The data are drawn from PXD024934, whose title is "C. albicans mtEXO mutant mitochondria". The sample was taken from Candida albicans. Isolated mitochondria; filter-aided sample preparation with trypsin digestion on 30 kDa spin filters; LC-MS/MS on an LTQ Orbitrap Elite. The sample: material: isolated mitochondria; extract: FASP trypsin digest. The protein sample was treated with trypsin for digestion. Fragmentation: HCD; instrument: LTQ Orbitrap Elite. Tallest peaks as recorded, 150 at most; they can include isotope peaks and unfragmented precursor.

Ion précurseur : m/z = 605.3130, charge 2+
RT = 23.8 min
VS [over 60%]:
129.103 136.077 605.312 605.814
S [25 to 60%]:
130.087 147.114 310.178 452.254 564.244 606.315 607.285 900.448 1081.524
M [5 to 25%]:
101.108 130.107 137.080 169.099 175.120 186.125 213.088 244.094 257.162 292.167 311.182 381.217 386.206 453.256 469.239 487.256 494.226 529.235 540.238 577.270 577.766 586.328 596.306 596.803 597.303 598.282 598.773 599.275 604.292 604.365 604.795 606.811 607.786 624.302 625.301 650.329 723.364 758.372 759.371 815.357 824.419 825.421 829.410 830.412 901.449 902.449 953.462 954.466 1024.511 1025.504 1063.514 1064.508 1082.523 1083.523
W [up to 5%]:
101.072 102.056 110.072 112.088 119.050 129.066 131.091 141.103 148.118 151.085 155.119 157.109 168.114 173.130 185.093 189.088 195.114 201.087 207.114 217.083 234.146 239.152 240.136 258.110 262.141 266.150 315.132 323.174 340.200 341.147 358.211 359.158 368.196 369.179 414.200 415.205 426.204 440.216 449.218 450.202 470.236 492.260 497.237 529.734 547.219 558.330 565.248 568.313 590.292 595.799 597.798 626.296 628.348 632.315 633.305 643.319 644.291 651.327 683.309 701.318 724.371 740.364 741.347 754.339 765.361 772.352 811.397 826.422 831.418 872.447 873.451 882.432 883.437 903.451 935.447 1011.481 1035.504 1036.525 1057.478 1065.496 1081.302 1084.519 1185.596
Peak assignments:
147.114 → y1
310.178 → y2
381.217 → y3
452.254 → y4
624.302 → y6
723.364 → y7
824.419 → y8
953.462 → y9
1081.524 → y11
186.125 → b2
257.162 → b3
386.206 → b4
487.256 → b5
586.328 → b6
758.372 → b8
829.410 → b9
415.205 → b9(2+)
900.448 → b10
1063.514 → b11
129.103 → y1-18
130.087 → y1-17
292.167 → y2-18
935.447 → y9-18
168.114 → b2-18
169.099 → b2-17
239.152 → b3-18
240.136 → b3-17
368.196 → b4-18
369.179 → b4-17
469.239 → b5-18
568.313 → b6-18
740.364 → b8-18
741.347 → b8-17
811.397 → b9-18
882.432 → b10-18
101.108 → a1
358.211 → a4
558.330 → a6
872.447 → a10
596.306 → precursor-18(2+)
596.803 → precursor-17(2+)
605.312 → precursor(2+)
101.072 → internal GA-28
129.066 → internal GA
201.087 → internal AE
244.094 → internal GDA
258.110 → internal GAE
315.132 → internal GDAA
359.158 → internal GAET
102.056 → E immonium
136.077 → Y immonium
130.107 → y1-18 M+1
131.091 → y1-17 M+1
137.080 → Y immonium M+1
148.118 → y1 M+1
311.182 → y2 M+1
453.256 → y4 M+1
597.303 → precursor-17(2+) M+1
605.814 → precursor(2+) M+1
606.315 → precursor(2+) M+2
625.301 → y6 M+1
724.371 → y7 M+1
759.371 → b8 M+1
825.421 → y8 M+1
826.422 → y8 M+2
830.412 → b9 M+1
831.418 → b9 M+2
873.451 → a10 M+1
883.437 → b10-18 M+1
901.449 → b10 M+1
902.449 → b10 M+2
903.451 → b10 M+3
954.466 → y9 M+1
1064.508 → b11 M+1
1082.523 → y11 M+1
1083.523 → y11 M+2
1084.519 → y11 M+3
Hits:
1) KGAETVGDAAYK: 0.99
Theoretical neutral mass: 1208.6037 Da; Bond coverage: 10 of 11; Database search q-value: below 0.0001; From protein: Mitochondrial import inner membrane translocase subunit TIM44 (TIM44, Q5A7M2); Species: Candida albicans